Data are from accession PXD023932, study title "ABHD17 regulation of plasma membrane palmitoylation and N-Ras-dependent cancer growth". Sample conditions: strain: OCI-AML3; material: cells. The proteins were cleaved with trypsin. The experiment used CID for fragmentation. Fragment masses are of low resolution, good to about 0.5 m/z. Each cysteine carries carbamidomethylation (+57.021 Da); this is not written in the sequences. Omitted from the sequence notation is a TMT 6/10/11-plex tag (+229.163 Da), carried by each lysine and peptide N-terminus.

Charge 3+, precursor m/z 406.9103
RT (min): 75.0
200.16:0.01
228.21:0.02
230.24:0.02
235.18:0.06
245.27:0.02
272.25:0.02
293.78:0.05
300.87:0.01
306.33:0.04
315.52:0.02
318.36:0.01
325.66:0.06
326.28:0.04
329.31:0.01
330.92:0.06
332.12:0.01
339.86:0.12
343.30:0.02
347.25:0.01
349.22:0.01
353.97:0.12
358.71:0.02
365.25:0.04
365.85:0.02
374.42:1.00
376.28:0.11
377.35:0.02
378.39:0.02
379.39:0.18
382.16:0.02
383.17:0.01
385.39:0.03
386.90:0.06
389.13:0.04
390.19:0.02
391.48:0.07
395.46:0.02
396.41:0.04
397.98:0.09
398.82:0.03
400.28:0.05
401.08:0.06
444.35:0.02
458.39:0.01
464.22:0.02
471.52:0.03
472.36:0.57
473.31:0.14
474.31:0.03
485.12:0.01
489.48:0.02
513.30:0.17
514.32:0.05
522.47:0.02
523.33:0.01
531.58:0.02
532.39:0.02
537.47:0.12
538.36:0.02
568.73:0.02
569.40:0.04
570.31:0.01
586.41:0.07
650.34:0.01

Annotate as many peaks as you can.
[(272.25, "y_2"), (353.97, "b_4^2+"), (374.42, "y_6^2+"), (400.28, "y_3"), (472.36, "b_2"), (473.31, "b_2 M+1"), (513.30, "y_4"), (514.32, "y_4 M+1"), (569.40, "b_3"), (570.31, "b_3 M+1")]

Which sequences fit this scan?
LEPHLQPR
Match probability: 0.99

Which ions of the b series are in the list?
b2, b3 and b4.